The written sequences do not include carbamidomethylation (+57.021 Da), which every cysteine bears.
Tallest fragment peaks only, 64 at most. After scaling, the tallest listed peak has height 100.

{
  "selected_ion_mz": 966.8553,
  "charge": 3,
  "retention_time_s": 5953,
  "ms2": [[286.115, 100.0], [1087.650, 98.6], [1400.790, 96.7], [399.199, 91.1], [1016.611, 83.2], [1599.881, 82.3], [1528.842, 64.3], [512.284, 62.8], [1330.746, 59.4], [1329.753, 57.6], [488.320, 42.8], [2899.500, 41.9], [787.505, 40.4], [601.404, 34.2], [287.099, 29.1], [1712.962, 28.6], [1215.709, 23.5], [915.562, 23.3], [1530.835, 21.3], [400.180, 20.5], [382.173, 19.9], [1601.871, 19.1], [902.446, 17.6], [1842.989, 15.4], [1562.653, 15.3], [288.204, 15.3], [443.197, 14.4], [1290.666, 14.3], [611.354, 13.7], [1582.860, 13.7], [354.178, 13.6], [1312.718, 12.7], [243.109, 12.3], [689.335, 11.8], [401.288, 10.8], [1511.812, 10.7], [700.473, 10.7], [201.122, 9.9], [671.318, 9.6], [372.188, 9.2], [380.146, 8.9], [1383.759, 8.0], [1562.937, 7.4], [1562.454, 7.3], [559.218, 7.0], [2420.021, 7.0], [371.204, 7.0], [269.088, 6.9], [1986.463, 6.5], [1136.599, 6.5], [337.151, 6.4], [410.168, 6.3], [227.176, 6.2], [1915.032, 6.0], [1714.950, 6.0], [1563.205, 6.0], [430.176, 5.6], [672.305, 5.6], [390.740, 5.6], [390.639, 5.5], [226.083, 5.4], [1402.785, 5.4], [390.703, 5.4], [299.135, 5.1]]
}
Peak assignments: 201.122 -> internal LS, 227.176 -> internal IL, 243.109 -> internal NQ, 269.088 -> b2-NH3, 286.115 -> b2, 288.204 -> y2, 371.204 -> a3, 372.188 -> internal VQSG, 382.173 -> b3-NH3, 399.199 -> b3, 401.288 -> y3, 488.320 -> y4, 512.284 -> b4, 601.404 -> y5, 611.354 -> b5, 700.473 -> y6, 787.505 -> y7, 915.562 -> y8, 1016.611 -> y9, 1087.650 -> y10, 1215.709 -> y11, 1312.718 -> y12-NH3, 1329.753 -> y12, 1330.746 -> y12 M+1, 1383.759 -> y13-NH3, 1400.790 -> y13, 1511.812 -> y14-NH3, 1528.842 -> y14, 1582.860 -> y15-NH3, 1599.881 -> y15, 1712.962 -> y16, 1915.032 -> y18
Best candidate: (+43.01)-NQILVQSGTAMLAQANQATQSVLSLLR
Confidence: medium, 80%
Lower-ranked matches: n/a
Precursor neutral mass: 2897.544 Da

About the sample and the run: Sample details: organism: Treponema phagedenis; material: cell pellet. The peptides come from proteins digested with trypsin. MS instrument: Q Exactive.